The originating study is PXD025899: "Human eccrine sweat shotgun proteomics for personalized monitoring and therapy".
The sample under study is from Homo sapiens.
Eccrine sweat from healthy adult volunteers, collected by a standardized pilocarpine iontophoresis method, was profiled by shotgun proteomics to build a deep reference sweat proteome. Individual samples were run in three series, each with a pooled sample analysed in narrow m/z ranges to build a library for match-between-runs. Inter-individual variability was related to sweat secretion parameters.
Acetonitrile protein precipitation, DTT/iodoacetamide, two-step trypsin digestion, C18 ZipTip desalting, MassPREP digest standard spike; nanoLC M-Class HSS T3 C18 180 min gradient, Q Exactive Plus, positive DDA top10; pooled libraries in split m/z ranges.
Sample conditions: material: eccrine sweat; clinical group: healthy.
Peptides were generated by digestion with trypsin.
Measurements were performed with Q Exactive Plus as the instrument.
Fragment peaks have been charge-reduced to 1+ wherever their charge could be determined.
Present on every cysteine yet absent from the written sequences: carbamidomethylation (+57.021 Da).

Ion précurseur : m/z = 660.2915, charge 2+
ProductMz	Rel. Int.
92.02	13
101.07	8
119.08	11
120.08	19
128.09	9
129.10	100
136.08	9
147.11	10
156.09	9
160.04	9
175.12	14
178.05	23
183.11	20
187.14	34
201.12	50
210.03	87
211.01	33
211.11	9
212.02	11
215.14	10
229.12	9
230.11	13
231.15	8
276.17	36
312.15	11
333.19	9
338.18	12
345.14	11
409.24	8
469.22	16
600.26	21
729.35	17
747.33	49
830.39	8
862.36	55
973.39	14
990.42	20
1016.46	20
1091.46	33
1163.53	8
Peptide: EVTQDFMMYR
Certainty: confident
Calculated mass: 1318.5686 Da | Matched intensity: 42% | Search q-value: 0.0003 | Measured neutral mass: 1318.568 Da | Specificity: one end was not made by the enzyme | Stretches of unproven order: E1-V2
Fragment annotation:
101.07: immonium Q
120.08: immonium F
136.08: immonium Y
175.12: y1
201.12: a2
211.11: b2-H2O
229.12: b2
312.15: b3-H2O
338.18: y2
345.14: int(TQD)
469.22: y3
600.26: y4
747.33: y5
862.36: y6
973.39: y7-NH3
990.42: y7
1091.46: y8